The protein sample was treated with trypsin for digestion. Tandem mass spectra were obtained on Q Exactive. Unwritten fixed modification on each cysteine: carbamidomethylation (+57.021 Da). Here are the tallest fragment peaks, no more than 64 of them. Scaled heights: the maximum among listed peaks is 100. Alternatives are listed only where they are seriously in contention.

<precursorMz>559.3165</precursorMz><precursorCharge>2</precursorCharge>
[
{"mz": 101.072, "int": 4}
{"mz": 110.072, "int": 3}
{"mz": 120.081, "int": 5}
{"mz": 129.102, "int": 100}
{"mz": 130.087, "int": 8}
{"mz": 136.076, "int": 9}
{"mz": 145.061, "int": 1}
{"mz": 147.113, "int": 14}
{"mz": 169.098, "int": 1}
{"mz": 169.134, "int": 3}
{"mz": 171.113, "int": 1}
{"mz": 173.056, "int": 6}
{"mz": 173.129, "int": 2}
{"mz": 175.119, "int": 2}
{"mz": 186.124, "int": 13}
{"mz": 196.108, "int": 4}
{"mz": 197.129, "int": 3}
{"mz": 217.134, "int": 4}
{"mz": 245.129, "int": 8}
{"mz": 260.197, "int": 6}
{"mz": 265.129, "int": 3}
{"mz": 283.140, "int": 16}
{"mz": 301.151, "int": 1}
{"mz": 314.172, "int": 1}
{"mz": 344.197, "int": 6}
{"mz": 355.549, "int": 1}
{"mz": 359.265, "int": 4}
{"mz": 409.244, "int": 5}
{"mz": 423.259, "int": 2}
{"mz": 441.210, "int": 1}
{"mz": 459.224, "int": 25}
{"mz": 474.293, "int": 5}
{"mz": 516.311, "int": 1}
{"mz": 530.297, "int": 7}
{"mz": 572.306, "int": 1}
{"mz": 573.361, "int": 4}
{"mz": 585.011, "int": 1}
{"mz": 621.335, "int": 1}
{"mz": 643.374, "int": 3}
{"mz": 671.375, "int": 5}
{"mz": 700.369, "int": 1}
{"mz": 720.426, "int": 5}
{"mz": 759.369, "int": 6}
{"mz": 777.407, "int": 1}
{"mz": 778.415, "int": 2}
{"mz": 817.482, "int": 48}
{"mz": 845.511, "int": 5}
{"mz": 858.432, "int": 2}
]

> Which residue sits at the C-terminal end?
Lysine, written K.

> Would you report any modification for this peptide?
The answer is no.

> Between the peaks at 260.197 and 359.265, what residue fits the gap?
A difference of 99.068 is observed; it matches valine (V), residue mass 99.068.

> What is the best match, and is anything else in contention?
DGKPFVDVLK - 0.99

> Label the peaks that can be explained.
120.081 (imm. F); 129.102 (y1-H2O); 130.087 (y1-NH3); 145.061 (a2); 147.113 (y1); 173.056 (b2); 260.197 (y2); 283.140 (b3-H2O); 301.151 (b3); 314.172 (internal-VDV); 344.197 (internal-PFV); 359.265 (y3); 409.244 (y7++); 459.224 (internal-PFVD); 474.293 (y4); 573.361 (y5); 671.375 (internal-PFVDVL); 720.426 (y6); 759.369 (b7); 817.482 (y7); 858.432 (b8)

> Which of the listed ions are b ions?
b2, b3, b7 and b8.

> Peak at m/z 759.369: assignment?
The ion b7 gives the peak at m/z 759.369; it corresponds to the first 7 residues (DGKPFVD), charge 1+.